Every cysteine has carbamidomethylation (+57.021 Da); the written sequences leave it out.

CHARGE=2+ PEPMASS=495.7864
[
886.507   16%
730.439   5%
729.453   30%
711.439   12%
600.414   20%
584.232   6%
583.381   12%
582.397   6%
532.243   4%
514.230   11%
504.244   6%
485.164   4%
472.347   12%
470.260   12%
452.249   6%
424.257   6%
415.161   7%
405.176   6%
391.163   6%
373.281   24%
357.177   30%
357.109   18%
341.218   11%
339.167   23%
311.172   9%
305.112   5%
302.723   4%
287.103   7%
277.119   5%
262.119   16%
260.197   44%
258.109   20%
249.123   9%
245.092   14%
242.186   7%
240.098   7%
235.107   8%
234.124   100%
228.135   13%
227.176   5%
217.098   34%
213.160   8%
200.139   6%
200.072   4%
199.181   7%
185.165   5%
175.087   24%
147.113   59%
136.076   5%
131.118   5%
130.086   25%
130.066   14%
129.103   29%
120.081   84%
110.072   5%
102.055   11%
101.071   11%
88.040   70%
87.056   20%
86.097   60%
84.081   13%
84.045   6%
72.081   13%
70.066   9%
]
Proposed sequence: NFELNLLK
How sure: secure
Modifications: none
Molecular formula: C46H75N11O13
Monoisotopic mass: 989.5546 Da
Precursor mass error: +3.7 ppm
Explained intensity: 66%
Bond coverage: 6 of 7
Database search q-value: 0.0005
Taxon: Caenorhabditis elegans
Precursor neutral mass: 989.558 Da
Residues whose order the peaks leave open: N1-F2
Peak annotations: a2 234.124; immonium F 120.081; immonium L/I 86.097; y1 147.113; y2 260.197; y6 729.453; internal ELN 357.177; y1-H2O 129.103; y1-NH3 130.086; y3 373.281; internal ELN-H2O 339.167; a1 87.056; y5 600.414; b2 262.119; b2-NH3 245.092; immonium K-NH3 84.081; internal LN 228.135; y5-NH3 583.381; y6-H2O 711.439; internal ELNL 470.260; immonium E 102.055; internal LNL 341.218; internal FE-CO 249.123; internal LL-CO 199.181; y2-H2O 242.186; b4 504.244; internal LN-CO 200.139; immonium E-H2O 84.045; b3 391.163; internal FE 277.119; internal LL 227.176

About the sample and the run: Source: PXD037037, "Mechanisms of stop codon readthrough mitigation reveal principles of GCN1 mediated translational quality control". The study covers Caenorhabditis elegans and Homo sapiens. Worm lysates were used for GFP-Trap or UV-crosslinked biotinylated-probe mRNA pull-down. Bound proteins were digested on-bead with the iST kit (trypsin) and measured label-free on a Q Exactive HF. The protein sample was treated with trypsin for digestion. Fragmentation by HCD; spectra measured on Q Exactive HF.